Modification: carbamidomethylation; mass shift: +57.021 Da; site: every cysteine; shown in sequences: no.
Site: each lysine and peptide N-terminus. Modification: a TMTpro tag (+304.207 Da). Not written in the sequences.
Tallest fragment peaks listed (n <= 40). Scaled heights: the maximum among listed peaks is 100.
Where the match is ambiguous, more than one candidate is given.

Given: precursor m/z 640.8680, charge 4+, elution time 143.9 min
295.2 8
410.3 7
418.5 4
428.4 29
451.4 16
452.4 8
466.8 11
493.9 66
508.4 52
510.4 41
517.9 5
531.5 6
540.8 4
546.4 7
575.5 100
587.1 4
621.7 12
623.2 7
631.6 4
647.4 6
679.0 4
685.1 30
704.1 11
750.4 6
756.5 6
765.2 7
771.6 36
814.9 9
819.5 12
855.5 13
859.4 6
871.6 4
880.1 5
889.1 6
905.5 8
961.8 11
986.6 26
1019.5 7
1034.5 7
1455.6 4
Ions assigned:
418.5	b1
451.4	y1
466.8	b6^2
508.4	y2
510.4	b7^2
546.4	b2
765.2	b12^2
771.6	y11^2
814.9	y12^2
819.5	b5
871.6	y13^2
880.1	b14-H2O^2
889.1	b14^2
961.8	b15-H2O^2
1019.5	b7
Matches:
  LQSGELSPEAVLFTYLGK [0.99]
Modified residues: only the fixed ones
Monoisotopic mass: 2559.4445 Da
Mass error: -0.6 ppm
Intensity explained: 37%
Protein's organism: Mus musculus
Measured neutral mass: 2559.443 Da
Order not shown by the fragments: S3-E5, P8-L12, F13-T14, Y15-L16

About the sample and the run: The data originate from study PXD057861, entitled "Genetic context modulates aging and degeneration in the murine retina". The biological source of the sample is Mus musculus. Sample details: material: retina; mixed conditions: nine mouse strains at 4, 12 and 18 months, both sexes, plus pooled carrier channel. Peptides were generated by digestion with trypsin. Acquisition details: instrument Orbitrap Eclipse, fragmentation CID. Fragments were measured at unit resolution, so match them within 0.5 m/z.